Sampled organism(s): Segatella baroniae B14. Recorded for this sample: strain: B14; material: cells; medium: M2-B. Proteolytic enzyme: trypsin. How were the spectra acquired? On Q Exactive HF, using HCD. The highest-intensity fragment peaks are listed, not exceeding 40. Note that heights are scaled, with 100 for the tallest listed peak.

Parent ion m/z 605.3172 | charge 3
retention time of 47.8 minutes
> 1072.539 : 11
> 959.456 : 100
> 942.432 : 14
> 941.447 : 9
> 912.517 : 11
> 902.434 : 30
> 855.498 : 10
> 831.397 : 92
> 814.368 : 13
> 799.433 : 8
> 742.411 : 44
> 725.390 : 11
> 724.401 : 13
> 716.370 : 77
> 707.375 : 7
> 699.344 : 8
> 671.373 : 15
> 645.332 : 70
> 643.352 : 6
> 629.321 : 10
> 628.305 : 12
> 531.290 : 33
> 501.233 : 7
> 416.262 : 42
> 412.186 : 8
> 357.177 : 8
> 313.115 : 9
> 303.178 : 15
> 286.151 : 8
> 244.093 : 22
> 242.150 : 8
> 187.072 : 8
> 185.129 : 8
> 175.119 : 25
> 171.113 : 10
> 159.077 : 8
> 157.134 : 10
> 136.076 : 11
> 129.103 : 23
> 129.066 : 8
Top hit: LKNESVALGADANDLQR - 0.95
PTMs: none; Elemental formula: C75H128N24O28; Monoisotopic mass: 1812.9330 Da; Mass error: -1.8 ppm; Bond coverage: 11 of 16; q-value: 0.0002; Taxon: Segatella baroniae; Observed mass: 1812.930 Da
Interpreted peaks: {"129.066": "internal GA", "157.134": "internal AL-CO", "159.077": "internal AD-CO", "171.113": "internal VA", "175.119": "y1+", "185.129": "internal AL", "187.072": "internal AD", "242.150": "internal LQ", "244.093": "internal NE", "286.151": "y2-NH3+", "303.178": "y2+", "357.177": "internal DLQ", "416.262": "y3+", "531.290": "y4+", "628.305": "y5-NH3+", "645.332": "y5+", "671.373": "b6+", "699.344": "y6-NH3+", "716.370": "y6+", "724.401": "b7-H2O+", "725.390": "b7-NH3+", "742.411": "b7+", "814.368": "y7-NH3+", "831.397": "y7+", "855.498": "b8+", "902.434": "y8+", "912.517": "b9+", "941.447": "y9-H2O+", "942.432": "y9-NH3+", "959.456": "y9+", "1072.539": "y10+"}